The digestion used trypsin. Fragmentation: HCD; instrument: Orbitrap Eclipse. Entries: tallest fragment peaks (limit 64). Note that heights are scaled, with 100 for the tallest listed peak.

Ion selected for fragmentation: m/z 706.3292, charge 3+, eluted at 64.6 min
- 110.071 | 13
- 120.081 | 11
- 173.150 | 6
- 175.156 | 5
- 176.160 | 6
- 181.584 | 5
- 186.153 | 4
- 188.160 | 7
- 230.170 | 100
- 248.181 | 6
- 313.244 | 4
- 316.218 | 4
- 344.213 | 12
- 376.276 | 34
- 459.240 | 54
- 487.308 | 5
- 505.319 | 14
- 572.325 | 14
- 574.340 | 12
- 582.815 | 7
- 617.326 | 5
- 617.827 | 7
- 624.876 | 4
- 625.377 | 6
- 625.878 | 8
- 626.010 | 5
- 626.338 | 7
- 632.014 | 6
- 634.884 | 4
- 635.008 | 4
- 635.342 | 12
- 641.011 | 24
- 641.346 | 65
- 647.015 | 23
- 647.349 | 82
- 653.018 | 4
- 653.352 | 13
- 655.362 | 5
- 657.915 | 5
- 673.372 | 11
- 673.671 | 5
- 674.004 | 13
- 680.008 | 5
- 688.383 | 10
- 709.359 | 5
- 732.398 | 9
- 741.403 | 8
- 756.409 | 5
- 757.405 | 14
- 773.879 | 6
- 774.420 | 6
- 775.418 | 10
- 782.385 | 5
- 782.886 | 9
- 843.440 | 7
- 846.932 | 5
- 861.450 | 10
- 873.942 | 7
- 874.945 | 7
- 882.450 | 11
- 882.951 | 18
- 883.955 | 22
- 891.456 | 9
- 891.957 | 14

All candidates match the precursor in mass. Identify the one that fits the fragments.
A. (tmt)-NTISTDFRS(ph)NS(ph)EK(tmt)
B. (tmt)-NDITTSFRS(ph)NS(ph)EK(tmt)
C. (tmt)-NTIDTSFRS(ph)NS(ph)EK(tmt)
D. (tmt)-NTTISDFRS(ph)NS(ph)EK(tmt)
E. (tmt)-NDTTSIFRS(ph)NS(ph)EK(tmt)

Select B ((tmt)-NDITTSFRS(ph)NS(ph)EK(tmt)).

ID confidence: probable
Competing matches: (tmt)-NDITTS(ph)FRSNS(ph)EK(tmt) [outside chance]
Ion assignments (top candidate): Imm-F at 120.08, intact tag at 230.17, a1 at 316.22, b1 at 344.21, y1 at 376.28, b2 at 459.24, y2-H2O at 487.31, y2 at 505.32, b3 at 572.33, y3-H3PO4 at 574.34, b8++ at 582.82, b9-H3PO4++ at 617.33, b9-H3PO4++ isotope at 617.83, b4-H2O at 655.36, b4 at 673.37, precursor-H3PO4+++ at 673.67, y4-H3PO4 at 688.38, b5-H2O at 756.41, b5 at 774.42, b6-H2O at 843.44, b6 at 861.45